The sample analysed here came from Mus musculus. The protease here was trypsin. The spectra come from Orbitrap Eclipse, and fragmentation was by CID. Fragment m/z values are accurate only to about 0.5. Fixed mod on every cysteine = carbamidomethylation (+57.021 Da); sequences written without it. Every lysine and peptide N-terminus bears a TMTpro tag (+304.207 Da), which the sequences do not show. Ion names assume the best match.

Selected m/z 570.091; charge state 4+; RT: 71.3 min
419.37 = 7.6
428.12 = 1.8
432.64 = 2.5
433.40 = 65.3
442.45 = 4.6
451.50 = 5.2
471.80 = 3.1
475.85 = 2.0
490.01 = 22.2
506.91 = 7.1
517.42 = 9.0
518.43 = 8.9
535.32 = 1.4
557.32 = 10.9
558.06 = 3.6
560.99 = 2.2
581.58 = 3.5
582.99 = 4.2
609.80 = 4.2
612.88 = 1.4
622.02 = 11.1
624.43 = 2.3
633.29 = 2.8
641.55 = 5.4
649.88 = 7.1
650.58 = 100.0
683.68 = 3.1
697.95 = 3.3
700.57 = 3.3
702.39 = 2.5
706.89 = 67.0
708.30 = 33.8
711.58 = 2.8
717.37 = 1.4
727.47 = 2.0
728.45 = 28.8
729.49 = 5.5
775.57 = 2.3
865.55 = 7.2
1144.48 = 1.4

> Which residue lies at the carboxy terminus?
Lysine, symbol K.

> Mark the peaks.
451.50 [y1+ +K], 442.45 [y2++ +K], 506.91 [y3++ +E], 557.32 [y4++ +T], 622.02 [y5++ +E], 650.58 [y6++ +G], 706.89 [y7++ +I], 775.57 [y8++ +H], 517.42 [y8+++], 581.58 [b2+ +LY], 728.45 [b3+ +F], 865.55 [b4+ +H], 490.01 [b5++ +I], 582.99 [b7++ +GE], 641.55 [y6-H2O++], 700.57 [a3+], 433.40 [b4++ or y1-H2O+], 729.49 [b3+ 13C]

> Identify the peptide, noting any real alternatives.
1) LYFHIGETEKK	0.99

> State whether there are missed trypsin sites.
1, C-terminal to K10.